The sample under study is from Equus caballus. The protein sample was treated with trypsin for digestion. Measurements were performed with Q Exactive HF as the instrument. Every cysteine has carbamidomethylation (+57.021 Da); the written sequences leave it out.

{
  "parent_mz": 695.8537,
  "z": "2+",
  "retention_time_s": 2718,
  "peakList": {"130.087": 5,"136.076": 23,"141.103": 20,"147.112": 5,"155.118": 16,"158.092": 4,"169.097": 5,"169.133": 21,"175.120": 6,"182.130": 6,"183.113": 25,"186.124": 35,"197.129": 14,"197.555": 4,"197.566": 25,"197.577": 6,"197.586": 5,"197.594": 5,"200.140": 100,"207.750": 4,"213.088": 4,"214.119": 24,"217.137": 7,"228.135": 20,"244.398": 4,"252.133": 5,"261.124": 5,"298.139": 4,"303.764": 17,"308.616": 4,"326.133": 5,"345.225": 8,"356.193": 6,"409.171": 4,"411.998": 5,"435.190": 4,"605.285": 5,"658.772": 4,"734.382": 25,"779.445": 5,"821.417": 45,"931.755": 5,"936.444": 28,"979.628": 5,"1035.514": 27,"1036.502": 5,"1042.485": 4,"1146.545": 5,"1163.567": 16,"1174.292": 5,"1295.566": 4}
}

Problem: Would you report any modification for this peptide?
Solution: No, nothing to report.

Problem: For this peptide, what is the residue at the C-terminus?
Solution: Arginine, written R.

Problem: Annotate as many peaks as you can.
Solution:
m/z 175.120: y1
m/z 345.225: y3
m/z 734.382: y6
m/z 821.417: y7
m/z 936.444: y8
m/z 1035.514: y9
m/z 1163.567: y10
m/z 228.135: b2
m/z 356.193: b3
m/z 158.092: y1-NH3
m/z 1146.545: y10-NH3
m/z 200.140: a2
m/z 261.124: int. PY
m/z 136.076: Y immonium

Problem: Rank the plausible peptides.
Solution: NIQVDSPYEIGR [99%]

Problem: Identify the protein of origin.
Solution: Dolichyl-diphosphooligosaccharide--protein glycosyltransferase subunit 1 (RPN1, A0A3Q2HGV6), residues 382 to 393 (other genes whose proteins hold it: 1).